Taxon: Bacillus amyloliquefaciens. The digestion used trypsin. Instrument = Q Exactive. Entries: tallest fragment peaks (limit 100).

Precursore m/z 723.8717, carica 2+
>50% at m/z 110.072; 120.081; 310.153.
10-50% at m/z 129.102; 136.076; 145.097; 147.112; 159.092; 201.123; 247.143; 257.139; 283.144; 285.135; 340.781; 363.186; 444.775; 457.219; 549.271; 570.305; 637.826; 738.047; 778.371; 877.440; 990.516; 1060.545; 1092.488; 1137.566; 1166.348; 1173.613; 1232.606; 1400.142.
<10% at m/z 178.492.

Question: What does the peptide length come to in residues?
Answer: Number of residues: 13.

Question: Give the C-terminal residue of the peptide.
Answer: Lysine [K].

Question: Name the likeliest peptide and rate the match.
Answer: TAHFIVTGAWSEK - confident, 99%

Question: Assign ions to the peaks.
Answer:
- H immonium, 110.072
- F immonium, 120.081
- y1-H2O, 129.102
- a2, 145.097
- y1, 147.112
- W immonium, 159.092
- int. VT, 201.123
- int. HF-CO, 257.139
- int. HF, 285.135
- b3, 310.153
- y3, 363.186
- b4, 457.219
- y4, 549.271
- b5, 570.305
- y11 2+, 637.826
- y7, 778.371
- y8, 877.440
- y9, 990.516

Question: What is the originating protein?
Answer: Phosphoserine aminotransferase (serC, A0AAP4DII0), residues 93 to 105.

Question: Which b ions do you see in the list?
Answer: b3, b4 and b5.